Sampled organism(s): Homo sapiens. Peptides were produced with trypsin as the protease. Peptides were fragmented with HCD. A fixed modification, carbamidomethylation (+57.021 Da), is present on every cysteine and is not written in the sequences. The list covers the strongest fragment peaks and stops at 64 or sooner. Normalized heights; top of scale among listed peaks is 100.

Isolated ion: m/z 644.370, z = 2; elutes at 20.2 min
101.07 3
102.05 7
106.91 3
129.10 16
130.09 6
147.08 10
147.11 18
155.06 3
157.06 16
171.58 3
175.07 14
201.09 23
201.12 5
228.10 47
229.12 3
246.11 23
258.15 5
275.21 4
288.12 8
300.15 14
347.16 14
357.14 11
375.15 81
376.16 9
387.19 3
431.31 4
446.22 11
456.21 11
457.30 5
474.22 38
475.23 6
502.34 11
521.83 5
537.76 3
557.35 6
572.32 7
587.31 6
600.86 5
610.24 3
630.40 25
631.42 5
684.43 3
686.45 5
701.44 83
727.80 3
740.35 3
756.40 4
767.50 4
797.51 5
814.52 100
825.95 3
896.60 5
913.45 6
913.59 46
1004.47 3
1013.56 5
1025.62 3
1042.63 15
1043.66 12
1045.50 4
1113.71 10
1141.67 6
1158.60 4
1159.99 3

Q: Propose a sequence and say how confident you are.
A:
1. SSAEVIAQARKK	99%

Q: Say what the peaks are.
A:
- 101.07: Imm-Q
- 102.05: Imm-E
- 129.10: y1-H2O
- 130.09: y1-NH3
- 147.08: a2
- 147.11: y1
- 157.06: b2-H2O
- 175.07: b2
- 201.09: int. AE
- 201.12: int. EV-CO
- 228.10: b3-H2O
- 229.12: int. EV
- 246.11: b3
- 275.21: y2
- 288.12: int. SAE
- 300.15: int. AEV
- 347.16: a4
- 357.14: b4-H2O
- 375.15: b4
- 431.31: y3
- 446.22: a5
- 456.21: b5-H2O
- 457.30: y8++
- 474.22: b5
- 502.34: y4
- 630.40: y5
- 701.44: y6
- 814.52: y7
- 913.59: y8
- 1042.63: y9

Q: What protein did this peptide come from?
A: Dihydropyrimidinase-related protein 2 (DPYSL2, Q16555), residues 259 to 270.

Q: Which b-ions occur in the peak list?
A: b2, b3, b4 and b5.

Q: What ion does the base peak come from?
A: m/z 814.52 is y7: the last 7 residues (IAQARKK), charge 1+.

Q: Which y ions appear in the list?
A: y1, y2, y3, y4, y5, y6, y7, y8 and y9.